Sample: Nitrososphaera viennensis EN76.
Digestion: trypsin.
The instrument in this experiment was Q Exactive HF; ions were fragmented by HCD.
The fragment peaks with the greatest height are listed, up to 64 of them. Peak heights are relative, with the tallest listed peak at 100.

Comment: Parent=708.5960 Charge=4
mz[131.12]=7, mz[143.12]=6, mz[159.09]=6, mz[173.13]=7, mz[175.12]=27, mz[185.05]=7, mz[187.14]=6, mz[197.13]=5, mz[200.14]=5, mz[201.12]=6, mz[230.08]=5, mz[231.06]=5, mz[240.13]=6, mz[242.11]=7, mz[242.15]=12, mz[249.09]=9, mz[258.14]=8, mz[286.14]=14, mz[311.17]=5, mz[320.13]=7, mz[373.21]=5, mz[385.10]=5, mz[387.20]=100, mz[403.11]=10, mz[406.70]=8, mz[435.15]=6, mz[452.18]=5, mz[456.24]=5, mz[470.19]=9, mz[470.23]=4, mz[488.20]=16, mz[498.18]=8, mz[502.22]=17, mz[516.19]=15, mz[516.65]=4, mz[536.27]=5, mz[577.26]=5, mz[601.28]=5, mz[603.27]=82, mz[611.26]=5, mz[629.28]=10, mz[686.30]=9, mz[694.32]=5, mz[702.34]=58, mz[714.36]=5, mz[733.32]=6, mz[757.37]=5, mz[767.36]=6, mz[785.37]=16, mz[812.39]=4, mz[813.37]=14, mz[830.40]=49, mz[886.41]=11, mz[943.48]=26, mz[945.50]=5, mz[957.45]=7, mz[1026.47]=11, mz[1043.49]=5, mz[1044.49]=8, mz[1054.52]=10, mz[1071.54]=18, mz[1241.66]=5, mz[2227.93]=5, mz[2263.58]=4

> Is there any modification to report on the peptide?
Yes, the peptide has deamidation on N1 and oxidation on M14.

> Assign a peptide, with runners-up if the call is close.
* N(deam)DDGLLGVTASITM(ox)ANGIQLQVTDPDR (high)

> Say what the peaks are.
- 175.12: y1
- 387.20: y3
- 502.22: y4
- 603.27: y5
- 702.34: y6
- 830.40: y7
- 943.48: y8
- 1071.54: y9
- 536.27: y9^2+
- 231.06: b2
- 403.11: b4
- 516.19: b5
- 629.28: b6
- 686.30: b7
- 785.37: b8
- 886.41: b9
- 957.45: b10
- 1044.49: b11
- 812.39: y7-H2O
- 813.37: y7-NH3
- 406.70: y7-H2O^2+
- 1054.52: y9-NH3
- 385.10: b4-H2O
- 498.18: b5-H2O
- 611.26: b6-H2O
- 767.36: b8-H2O
- 1026.47: b11-H2O
- 488.20: a5
- 601.28: a6
- 757.37: a8
- 173.13: internal VT-CO
- 201.12: internal VT
- 240.13: internal GVT-H2O
- 242.15: internal IQ
- 249.09: internal TM(ox)
- 258.14: internal GVT
- 286.14: internal DGL
- 320.13: internal TM(ox)A
- 373.21: internal TASI

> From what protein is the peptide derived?
Uncharacterized protein (NVIE_016740, A0A060HS03), residues 328 to 354.

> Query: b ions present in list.
b2, b4, b5, b6, b7, b8, b9, b10 and b11.